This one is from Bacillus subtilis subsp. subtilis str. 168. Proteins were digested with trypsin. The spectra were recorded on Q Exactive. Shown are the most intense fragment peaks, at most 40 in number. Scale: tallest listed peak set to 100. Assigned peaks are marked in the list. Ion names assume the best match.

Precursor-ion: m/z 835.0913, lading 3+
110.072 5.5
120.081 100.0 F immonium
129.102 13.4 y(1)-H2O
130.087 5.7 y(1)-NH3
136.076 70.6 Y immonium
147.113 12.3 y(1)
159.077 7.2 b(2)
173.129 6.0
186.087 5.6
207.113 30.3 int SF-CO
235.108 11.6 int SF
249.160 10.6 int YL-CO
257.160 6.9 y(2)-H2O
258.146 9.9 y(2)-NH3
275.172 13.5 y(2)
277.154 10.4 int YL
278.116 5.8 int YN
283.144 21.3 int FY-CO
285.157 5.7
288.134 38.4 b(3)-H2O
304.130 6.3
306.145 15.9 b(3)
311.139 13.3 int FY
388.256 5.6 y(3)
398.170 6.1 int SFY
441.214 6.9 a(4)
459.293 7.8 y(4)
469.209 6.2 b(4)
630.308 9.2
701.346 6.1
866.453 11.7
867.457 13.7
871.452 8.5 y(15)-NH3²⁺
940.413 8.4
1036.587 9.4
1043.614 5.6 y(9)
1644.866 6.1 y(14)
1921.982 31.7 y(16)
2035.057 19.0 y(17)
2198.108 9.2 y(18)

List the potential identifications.
ASFYLYNTEEEIDKLVEALQK
Confidence: very high

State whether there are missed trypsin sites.
Yes: after K14 (1 in all).

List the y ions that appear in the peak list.
y1, y2, y3, y4, y9, y14, y16, y17 and y18.

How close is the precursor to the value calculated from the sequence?
m/z (calc) = 835.0916; error = -0.4 ppm.